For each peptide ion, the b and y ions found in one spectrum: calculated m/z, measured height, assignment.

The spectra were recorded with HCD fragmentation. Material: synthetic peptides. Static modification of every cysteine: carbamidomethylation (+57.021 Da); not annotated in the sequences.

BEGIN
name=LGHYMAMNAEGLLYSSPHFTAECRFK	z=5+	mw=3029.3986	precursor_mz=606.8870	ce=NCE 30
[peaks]
147.113=5 y1+
171.113=13 b2+
294.181=1 y2+
305.660=2 y4++
308.172=8 b3+
399.194=1 y9+++
402.680=1 b7++
431.545=5 y10+++
459.702=10 b8++
471.235=7 b4+
489.566=4 y12+++
495.220=7 b9++
529.758=4 y8++
543.921=7 y13+++
559.742=1 b10++
581.615=5 y14+++
588.252=3 b11++
598.287=17 y9++
602.276=11 b5+
610.313=8 y4+
646.814=44 y10++
673.313=35 b6+
681.332=4 y17+++
690.330=21 y11++
707.329=1 b19+++
733.846=89 y12++
739.356=6 y5+
804.353=17 b7+
810.393=8 y6+
815.378=100 y13++
871.920=44 y14++
911.440=13 y7+
918.396=12 b8+
928.462=4 y15++
956.972=8 y16++
989.433=9 b9+
1058.509=9 y8+
1175.497=3 b11+
1195.568=2 y9+
1292.620=4 y10+
END

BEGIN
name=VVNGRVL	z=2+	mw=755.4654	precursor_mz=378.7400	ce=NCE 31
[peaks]
132.102=6 y1+
199.144=7 b2+
231.170=2 y2+
444.293=11 y4+
526.310=2 b5+
558.336=100 y5+
657.404=31 y6+
END

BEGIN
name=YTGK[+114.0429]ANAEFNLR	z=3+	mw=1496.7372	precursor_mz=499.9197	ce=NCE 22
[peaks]
175.119=6 y1+
265.118=36 b2+
275.161=7 y4++
288.203=4 y2+
339.682=2 y5++
375.201=6 y6++
402.246=16 y3+
410.701=8 b7++
432.222=2 y7++
467.741=2 y8++
475.222=10 b8++
549.314=70 y4+
564.278=3 b4+
588.810=9 y9++
617.320=100 y10++
635.315=8 b5+
667.844=49 y11++
678.357=39 y5+
749.394=21 y6+
820.395=7 b7+
863.437=10 y7+
934.474=12 y8+
949.437=4 b8+
END